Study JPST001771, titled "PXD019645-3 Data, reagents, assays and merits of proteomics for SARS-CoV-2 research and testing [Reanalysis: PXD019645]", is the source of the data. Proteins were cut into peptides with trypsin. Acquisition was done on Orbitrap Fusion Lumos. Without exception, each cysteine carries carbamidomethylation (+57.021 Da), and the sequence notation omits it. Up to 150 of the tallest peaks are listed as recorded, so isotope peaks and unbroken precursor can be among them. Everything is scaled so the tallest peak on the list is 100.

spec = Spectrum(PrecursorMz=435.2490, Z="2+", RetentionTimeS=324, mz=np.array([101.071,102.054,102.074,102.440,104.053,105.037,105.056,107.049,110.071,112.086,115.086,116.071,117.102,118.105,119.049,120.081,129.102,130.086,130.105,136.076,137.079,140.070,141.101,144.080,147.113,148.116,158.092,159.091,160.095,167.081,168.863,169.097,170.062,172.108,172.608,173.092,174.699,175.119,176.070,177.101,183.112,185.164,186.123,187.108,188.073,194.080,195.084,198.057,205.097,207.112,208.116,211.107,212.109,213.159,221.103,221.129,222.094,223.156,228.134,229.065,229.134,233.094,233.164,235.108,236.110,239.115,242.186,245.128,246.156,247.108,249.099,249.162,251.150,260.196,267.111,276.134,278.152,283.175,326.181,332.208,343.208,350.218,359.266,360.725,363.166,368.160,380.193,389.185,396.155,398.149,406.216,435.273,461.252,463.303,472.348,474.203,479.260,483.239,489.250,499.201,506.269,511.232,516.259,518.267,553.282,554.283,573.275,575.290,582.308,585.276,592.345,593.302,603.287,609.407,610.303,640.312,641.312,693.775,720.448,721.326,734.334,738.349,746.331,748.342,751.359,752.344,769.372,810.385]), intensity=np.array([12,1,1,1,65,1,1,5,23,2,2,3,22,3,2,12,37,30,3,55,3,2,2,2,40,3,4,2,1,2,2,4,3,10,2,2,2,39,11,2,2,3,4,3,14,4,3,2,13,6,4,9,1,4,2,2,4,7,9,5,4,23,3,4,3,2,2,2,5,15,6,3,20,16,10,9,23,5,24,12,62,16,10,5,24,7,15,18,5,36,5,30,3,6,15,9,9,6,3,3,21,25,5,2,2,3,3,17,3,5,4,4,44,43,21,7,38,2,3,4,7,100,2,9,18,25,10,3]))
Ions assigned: 147.113: y(1)+ | 260.196: y(2)+ | 359.266: y(3)+ | 472.348: y(4)+ | 609.407: y(5)+ | 398.149: b(3)+ | 511.232: b(4)+ | 610.303: b(5)+ | 129.102: y(1)-H2O+ | 130.086: y(1)-NH3+ | 242.186: y(2)-H2O+ | 360.725: y(6)-H2O++ | 233.094: a(2)+ | 483.239: a(4)+ | 582.308: a(5)+ | 350.218: internal-HLV | 380.193: internal-EHL | 463.303: internal-HLVL | 479.260: internal-EHLV | 102.054: imm. E | 104.053: imm. M | 110.071: imm. H | 105.056: imm. M M+1 | 130.105: y(1)-H2O+ M+1 | 148.116: y(1)+ M+1
Ranking:
#1 MEHLVLK (confidence 0.98)
PTMs: none | Error: -0.7 ppm | Matched intensity: 32% | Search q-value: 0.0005 | Measured neutral mass: 868.483 Da